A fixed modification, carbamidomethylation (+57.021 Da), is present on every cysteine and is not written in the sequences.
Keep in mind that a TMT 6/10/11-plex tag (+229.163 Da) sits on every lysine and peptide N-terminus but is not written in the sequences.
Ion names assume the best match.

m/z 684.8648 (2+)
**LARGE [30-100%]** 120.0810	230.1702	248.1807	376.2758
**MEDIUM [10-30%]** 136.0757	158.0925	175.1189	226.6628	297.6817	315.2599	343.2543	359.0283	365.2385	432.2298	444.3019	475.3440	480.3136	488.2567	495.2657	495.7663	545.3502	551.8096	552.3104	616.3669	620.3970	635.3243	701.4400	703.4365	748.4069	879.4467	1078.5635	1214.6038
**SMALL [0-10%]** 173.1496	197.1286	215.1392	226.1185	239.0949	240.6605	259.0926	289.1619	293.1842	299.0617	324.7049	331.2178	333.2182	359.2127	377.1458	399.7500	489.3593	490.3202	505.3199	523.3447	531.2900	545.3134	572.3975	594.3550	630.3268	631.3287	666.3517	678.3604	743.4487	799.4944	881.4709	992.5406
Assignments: y1 +R at 175.12; y7 at 881.47; b1 +E at 359.21; b2 +E at 488.26; b3 +F at 635.32; b4 +I at 748.41; b5 +M at 879.45; b6 +L at 992.54; y1-NH3 at 158.09; a1 at 331.22; F immonium at 120.08; whole tag at 230.17
Peptide matches: {"EEFIMLMAR": "99%"}
PTMs: only the fixed ones; Formula: C58[13C]4H102N13[15N]O16S2; Theoretical neutral mass: 1367.7144 Da; Matched intensity: 30%; Cleavages seen: 7 of 8; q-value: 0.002; Taxon: Homo sapiens; Measured neutral mass: 1367.715 Da; Specificity: one end was not made by the enzyme; Order taken from the database: M7-A8

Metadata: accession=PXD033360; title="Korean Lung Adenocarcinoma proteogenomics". Organism(s): Homo sapiens. Sample conditions: material: lung tissue; clinical group: never-smoker lung adenocarcinoma without EGFR or ALK alteration; extract: tryptic peptides, high-pH reversed-phase fraction, global proteome; fraction: 6. The peptides result from digestion with trypsin. Which instrument and fragmentation? Q Exactive and HCD.